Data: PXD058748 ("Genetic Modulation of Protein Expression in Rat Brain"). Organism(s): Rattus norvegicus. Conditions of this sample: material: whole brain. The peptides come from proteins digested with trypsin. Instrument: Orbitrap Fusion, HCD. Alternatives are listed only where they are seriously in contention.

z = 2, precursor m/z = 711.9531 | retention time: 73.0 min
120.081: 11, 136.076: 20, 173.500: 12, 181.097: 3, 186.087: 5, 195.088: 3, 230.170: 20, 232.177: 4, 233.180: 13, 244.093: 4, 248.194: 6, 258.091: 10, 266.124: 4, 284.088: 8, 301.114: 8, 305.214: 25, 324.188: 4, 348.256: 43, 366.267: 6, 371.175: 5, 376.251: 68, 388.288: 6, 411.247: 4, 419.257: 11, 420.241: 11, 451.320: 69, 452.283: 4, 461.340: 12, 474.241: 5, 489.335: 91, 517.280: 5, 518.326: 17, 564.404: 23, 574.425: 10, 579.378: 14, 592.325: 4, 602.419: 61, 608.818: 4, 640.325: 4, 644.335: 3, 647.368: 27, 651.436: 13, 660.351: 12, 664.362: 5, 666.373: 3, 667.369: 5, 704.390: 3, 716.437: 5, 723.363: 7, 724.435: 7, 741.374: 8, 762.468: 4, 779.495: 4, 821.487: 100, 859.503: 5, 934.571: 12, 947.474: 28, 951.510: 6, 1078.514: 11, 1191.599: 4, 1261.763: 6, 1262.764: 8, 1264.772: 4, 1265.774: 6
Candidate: (tmtpro)-AIIPC(cam)IK(tmtpro)
Confidence: low, 50%
Alternative assignments: (tmtpro)-AILPC(cam)IK(tmtpro) (very low, 35%); (tmtpro)-AILPC(cam)LK(tmtpro) (very low, 10%)
Measured neutral mass: 1421.892 Da
Fragment ions, assuming the first: 821.487 [y_4] | 489.335 [b_2] | 451.320 [y_1] | 376.251 [b_1] | 602.419 [b_3] | 348.256 [a_1] | 305.214 [intact tag] | 564.404 [y_2] | 934.571 [y_5] | 461.340 [a_2] | 258.091 [internal-PC(cam)] | 574.425 [a_3] | 724.435 [y_3] | 859.503 [b_5] | 371.175 [internal-IPC(cam)] | 411.247 [y_4^2]